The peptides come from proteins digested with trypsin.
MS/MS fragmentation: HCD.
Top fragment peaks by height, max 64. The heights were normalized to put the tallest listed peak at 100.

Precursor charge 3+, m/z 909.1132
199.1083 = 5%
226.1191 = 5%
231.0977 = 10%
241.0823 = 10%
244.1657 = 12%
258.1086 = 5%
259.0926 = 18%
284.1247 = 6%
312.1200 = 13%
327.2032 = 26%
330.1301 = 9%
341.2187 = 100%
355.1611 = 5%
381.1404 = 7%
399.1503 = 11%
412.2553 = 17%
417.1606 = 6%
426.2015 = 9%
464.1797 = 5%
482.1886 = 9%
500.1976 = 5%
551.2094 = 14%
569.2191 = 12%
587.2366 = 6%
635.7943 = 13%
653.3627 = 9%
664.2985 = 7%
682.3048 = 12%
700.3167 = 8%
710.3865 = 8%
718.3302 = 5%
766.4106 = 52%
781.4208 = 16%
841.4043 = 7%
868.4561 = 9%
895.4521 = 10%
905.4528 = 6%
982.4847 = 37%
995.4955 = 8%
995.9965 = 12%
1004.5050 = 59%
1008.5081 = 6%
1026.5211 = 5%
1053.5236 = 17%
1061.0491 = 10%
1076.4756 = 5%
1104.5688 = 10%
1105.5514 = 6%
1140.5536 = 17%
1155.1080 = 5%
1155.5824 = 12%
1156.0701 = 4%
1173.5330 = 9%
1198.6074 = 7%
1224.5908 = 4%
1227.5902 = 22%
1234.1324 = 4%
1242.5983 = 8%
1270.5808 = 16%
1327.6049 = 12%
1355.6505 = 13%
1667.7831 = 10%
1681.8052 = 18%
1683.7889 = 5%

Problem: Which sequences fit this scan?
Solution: EEASTSLPTKPTQGASSASEPQEAPPK (99%)

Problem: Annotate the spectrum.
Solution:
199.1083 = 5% internal PT
226.1191 = 5% internal PQ
231.0977 = 10% a2
241.0823 = 10% b2-H2O
244.1657 = 12% y2
258.1086 = 5% internal QE
259.0926 = 18% b2
284.1247 = 6% none
312.1200 = 13% b3-H2O
327.2032 = 26% internal PTK
330.1301 = 9% b3
341.2187 = 100% y3
355.1611 = 5% internal EPQ
381.1404 = 7% none
399.1503 = 11% b4-H2O
412.2553 = 17% y4
417.1606 = 6% b4
426.2015 = 9% internal PQEA
464.1797 = 5% none
482.1886 = 9% none
500.1976 = 5% b5-H2O
551.2094 = 14% none
569.2191 = 12% none
587.2366 = 6% b6-H2O
635.7943 = 13% none
653.3627 = 9% internal PTKPTQ
664.2985 = 7% none
682.3048 = 12% none
700.3167 = 8% b7-H2O
710.3865 = 8% none
718.3302 = 5% b7
766.4106 = 52% y7
781.4208 = 16% none
841.4043 = 7% y17(2+)
868.4561 = 9% none
895.4521 = 10% y8
905.4528 = 6% y18(2+)
982.4847 = 37% y9
995.4955 = 8% y20-H2O(2+)
995.9965 = 12% y20-NH3(2+)
1004.5050 = 59% y20(2+)
1008.5081 = 6% none
1026.5211 = 5% b10-H2O
1053.5236 = 17% y10
1061.0491 = 10% y21(2+)
1076.4756 = 5% none
1104.5688 = 10% y22(2+)
1105.5514 = 6% none
1140.5536 = 17% y11
1155.1080 = 5% none
1155.5824 = 12% none
1156.0701 = 4% none
1173.5330 = 9% none
1198.6074 = 7% y24(2+)
1224.5908 = 4% none
1227.5902 = 22% y12
1234.1324 = 4% none
1242.5983 = 8% none
1270.5808 = 16% none
1327.6049 = 12% none
1355.6505 = 13% y14
1667.7831 = 10% none
1681.8052 = 18% y17
1683.7889 = 5% none